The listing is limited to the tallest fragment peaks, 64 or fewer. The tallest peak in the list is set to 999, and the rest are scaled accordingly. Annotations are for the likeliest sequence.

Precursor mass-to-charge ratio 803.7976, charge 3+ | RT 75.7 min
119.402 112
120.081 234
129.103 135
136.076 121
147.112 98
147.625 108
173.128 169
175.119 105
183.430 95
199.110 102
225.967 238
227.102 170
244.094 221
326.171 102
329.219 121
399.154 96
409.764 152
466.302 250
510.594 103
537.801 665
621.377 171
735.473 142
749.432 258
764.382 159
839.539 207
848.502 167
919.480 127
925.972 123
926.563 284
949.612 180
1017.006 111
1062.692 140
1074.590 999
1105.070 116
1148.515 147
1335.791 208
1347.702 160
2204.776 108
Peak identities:
1074.590,y9
537.801,y9^2
749.432,y6
466.302,b9-H2O^2
1335.791,b13
949.612,b9
621.377,y5
227.102,internal EP
848.502,y7
1347.702,y12
409.764,b8-H2O^2
735.473,b7
1062.692,b10
136.076,imm(Y)
329.219,b3
175.119,y1
199.110,internal EP-CO
326.171,internal PEV
Best match: KLSPPLVTLLSGEPEVQYVALR (fairly confident)
Modifications: none; Formula: C111H185N27O32; Explained intensity: 59%; Backbone bonds with an ion: 9 of 21; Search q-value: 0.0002; Order not fixed by the main ion series: K1-S3, P4-V7, T8-L9, S11-E13, P14-E15, Y18-L21

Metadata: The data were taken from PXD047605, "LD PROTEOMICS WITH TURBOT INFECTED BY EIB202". In terms of species, the sample is from Scophthalmus maximus. The proteins underwent trypsin digestion. Instrument: Q Exactive HF; fragmentation: HCD.